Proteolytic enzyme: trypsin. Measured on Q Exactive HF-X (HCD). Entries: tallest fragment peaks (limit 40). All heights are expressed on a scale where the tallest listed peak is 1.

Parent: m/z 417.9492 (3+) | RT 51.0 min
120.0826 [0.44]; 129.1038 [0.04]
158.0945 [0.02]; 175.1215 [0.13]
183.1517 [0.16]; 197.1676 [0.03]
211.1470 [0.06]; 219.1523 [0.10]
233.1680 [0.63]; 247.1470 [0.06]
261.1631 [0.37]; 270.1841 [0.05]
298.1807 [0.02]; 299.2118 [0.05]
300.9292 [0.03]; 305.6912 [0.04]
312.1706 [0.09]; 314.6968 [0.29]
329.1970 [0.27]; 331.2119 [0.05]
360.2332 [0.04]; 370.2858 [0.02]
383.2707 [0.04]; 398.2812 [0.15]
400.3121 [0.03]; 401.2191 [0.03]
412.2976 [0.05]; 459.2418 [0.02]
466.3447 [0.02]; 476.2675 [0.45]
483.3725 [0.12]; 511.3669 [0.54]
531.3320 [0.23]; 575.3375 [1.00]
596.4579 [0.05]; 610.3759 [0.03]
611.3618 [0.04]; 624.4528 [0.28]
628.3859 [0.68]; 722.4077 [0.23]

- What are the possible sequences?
  * KGIVIIPLSGVR | very strong, 99%

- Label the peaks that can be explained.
  175.1215: y(1), 331.2119: y(3), 531.3320: y(5), 628.3859: y(6), 314.6968: y(6)²⁺, 299.2118: b(3), 398.2812: b(4), 511.3669: b(5), 624.4528: b(6), 158.0945: y(1)-NH3, 401.2191: y(4)-NH3, 610.3759: y(6)-H2O, 611.3618: y(6)-NH3, 305.6912: y(6)-H2O²⁺, 370.2858: a(4), 483.3725: a(5), 596.4579: a(6), 270.1841: internal GIV, 298.1807: internal PLS, 383.2707: internal GIVI